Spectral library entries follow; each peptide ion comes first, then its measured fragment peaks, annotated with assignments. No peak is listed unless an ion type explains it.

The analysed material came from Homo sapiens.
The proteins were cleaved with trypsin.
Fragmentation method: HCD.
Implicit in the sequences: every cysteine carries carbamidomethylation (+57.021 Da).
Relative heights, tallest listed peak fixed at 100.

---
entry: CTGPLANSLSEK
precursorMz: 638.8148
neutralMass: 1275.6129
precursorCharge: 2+
peak_mz: [129.103, 130.087, 133.043, 147.113, 155.082, 183.149, 211.144, 234.091, 244.075, 262.086, 301.097, 319.107, 363.186, 479.764, 508.270, 563.302, 629.804, 677.350, 748.383, 861.458, 958.520, 1015.543, 1116.581]
abundance: [24, 5, 39, 8, 14, 16, 4, 65, 16, 34, 27, 14, 19, 20, 4, 17, 5, 31, 52, 21, 58, 100, 7]
ann: ["y1-H2O", "y1-NH3", "a1", "y1", "internal GP", "internal PL-CO", "internal PL", "a2", "b2-H2O", "b2", "b3-H2O", "b3", "y3", "y9++", "y10++", "y5", "prec-H2O++", "y6", "y7", "y8", "y9", "y10", "y11"]
Probability: 99%